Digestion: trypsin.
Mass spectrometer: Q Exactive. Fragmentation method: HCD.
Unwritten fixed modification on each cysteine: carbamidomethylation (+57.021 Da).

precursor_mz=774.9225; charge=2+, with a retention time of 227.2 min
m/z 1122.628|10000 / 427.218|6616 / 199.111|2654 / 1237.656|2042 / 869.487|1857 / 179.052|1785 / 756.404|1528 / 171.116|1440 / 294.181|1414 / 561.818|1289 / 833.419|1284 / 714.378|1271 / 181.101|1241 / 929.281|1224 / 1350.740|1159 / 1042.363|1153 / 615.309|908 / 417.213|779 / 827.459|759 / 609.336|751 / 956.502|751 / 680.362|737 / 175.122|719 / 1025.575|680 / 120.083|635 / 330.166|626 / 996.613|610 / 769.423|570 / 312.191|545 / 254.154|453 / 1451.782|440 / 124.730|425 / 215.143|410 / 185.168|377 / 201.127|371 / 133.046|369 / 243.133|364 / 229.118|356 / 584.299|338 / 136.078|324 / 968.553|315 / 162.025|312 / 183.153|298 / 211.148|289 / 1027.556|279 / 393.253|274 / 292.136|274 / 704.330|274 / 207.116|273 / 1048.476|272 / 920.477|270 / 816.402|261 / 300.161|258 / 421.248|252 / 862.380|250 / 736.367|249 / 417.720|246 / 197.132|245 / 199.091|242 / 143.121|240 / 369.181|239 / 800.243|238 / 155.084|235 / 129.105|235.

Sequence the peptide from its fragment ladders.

The neutral mass calculated from the precursor m/z 774.9225 and charge 2+ is 1547.830 Da.

For the y series, read from the C-terminus and start from water plus a proton (19.018):
y(n) 609.336: +590.318 = an unread stretch
y(n) 756.404: +147.068 = F
y(n) 869.487: +113.083 = L/I
y(n) 968.553: +99.066 = V
y(n) 1025.575: +57.022 = G
y(n) 1122.628: +97.053 = P
y(n) 1237.656: +115.028 = D
y(n) 1350.740: +113.084 = L/I
y(n) 1451.782: +101.042 = T
The gap from the last y ion to the whole peptide (MH+) is 97.06, which corresponds to P

The b series goes from the N-terminus, and its starting value is a proton (1.007):
b(n) 312.191: +311.184 = an unread stretch
b(n) 427.218: +115.027 = D
b(n) 680.362: +253.144 = a gap, perhaps P + R

These steps get as far as PTLDPGVLF[590.318 Da], leaving the gaps open. Read L as L or I.

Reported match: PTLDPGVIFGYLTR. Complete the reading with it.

590.318 = GYLTR (calculated 590.318)
The whole peptide comes to 1547.835 Da, against 1547.830 measured.

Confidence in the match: 0.99
Peaks accounted for: [(229.118, "int LD"), (294.181, "b3-H2O"), (312.191, "b3"), (330.166, "int TLD"), (427.218, "b4"), (561.818, "y10(2+)"), (609.336, "y5"), (680.362, "b7"), (756.404, "y6"), (869.487, "y7"), (968.553, "y8"), (1025.575, "y9"), (1122.628, "y10"), (1237.656, "y11"), (1350.740, "y12"), (1451.782, "y13")]